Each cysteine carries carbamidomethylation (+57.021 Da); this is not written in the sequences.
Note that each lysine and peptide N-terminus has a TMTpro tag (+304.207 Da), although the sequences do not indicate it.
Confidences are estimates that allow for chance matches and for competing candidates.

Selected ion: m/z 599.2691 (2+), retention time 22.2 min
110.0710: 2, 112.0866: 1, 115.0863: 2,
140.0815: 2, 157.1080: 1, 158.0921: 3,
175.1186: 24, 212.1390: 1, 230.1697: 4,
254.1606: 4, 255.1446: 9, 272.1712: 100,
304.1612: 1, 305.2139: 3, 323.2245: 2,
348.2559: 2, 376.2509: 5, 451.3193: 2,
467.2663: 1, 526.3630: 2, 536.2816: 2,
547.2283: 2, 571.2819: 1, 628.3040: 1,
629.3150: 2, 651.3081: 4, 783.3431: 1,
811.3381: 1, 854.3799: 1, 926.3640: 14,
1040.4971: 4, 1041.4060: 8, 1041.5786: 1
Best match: ACDCDPR
Probability correct: 0.99
Mods: only the fixed ones | Formula: C40[13C]7H77N13[15N]2O17S2 | Calculated mass: 1196.5239 Da | Precursor error: -0.2 ppm | Backbone bonds with an ion: 6 of 6 | Precursor neutral mass: 1196.524 Da
Identified fragments:
- immonium R-NH3, 112.0866
- y1-H2O+, 157.1080
- y1-NH3+, 158.0921
- y1+, 175.1186
- y2-H2O+, 254.1606
- y2-NH3+, 255.1446
- y2+, 272.1712
- intact tag, 305.2139
- a1+, 348.2559
- b1+, 376.2509
- b2+, 536.2816
- y4+, 547.2283
- b3+, 651.3081
- a4+, 783.3431
- b4+, 811.3381
- b5+, 926.3640

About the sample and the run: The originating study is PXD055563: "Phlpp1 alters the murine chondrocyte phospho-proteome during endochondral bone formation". Source organism: Mus musculus. Recorded for this sample: material: chondrocytes; extract: total protein (unenriched); fraction: 10. Protease used: trypsin. MS instrument: Orbitrap Fusion Lumos.